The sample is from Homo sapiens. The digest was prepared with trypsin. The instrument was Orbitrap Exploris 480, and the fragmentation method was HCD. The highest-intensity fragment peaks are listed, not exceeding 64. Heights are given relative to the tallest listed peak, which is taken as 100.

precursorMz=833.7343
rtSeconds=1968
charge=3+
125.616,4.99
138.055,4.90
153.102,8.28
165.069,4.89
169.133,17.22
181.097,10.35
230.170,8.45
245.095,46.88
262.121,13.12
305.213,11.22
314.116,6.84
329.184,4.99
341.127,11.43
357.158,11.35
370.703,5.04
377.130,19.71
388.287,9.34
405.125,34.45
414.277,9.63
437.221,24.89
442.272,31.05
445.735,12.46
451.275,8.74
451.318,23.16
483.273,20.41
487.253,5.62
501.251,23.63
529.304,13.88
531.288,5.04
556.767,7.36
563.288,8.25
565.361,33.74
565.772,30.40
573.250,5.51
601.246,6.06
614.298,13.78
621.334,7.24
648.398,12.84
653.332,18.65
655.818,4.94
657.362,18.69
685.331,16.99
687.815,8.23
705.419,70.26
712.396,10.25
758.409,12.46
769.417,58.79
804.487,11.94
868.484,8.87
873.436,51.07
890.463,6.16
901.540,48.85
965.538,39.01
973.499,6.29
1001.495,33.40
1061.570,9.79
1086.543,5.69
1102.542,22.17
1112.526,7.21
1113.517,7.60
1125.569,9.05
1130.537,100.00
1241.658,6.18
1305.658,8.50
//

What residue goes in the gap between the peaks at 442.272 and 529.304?
Delta = 87.032; match: serine (S) (residue mass 87.032).

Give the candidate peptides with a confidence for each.
[+304.2071]-HSQTDQEPM[+15.9949]C[+57.0215]PVGM[+15.9949]NK[+304.2071] (99%)

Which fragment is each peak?
245.095 int PM[+15.9949]; 305.213 whole tag; 329.184 b3++; 357.158 int C[+57.0215]PV; 370.703 b4-H2O++; 405.125 int PM[+15.9949]C[+57.0215]; 414.277 a1+; 437.221 b5++; 442.272 b1+; 451.275 y6-CH4SO++; 451.318 y1+; 483.273 y6++; 501.251 b6++; 529.304 b2+; 531.288 y7-CH4SO++; 556.767 b7-H2O++; 563.288 y7++; 565.361 y2+; 565.772 b7++; 601.246 int PM[+15.9949]C[+57.0215]PV; 614.298 b8++; 648.398 y3-CH4SO+; 653.332 y9-CH4SO++; 657.362 b3+; 685.331 y9++; 687.815 b9++; 705.419 y4-CH4SO+; 712.396 y3+; 758.409 b4+; 769.417 y4+; 804.487 y5-CH4SO+; 868.484 y5+; 873.436 b5+; 901.540 y6-CH4SO+; 965.538 y6+; 973.499 a6+; 1001.495 b6+; 1061.570 y7-CH4SO+; 1102.542 a7+; 1112.526 b7-H2O+; 1113.517 b7-NH3+; 1125.569 y7+; 1130.537 b7+; 1305.658 y9-CH4SO+

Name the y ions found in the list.
y1, y2, y3, y4, y5, y6, y7 and y9.

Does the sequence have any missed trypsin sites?
No.

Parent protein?
Collagen alpha-2(IV) chain (COL4A2, P08572), residues 1495 to 1510.

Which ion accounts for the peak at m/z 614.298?
The ion b8++ gives the peak at m/z 614.298; it corresponds to the first 8 residues (HSQTDQEP), charge 2+.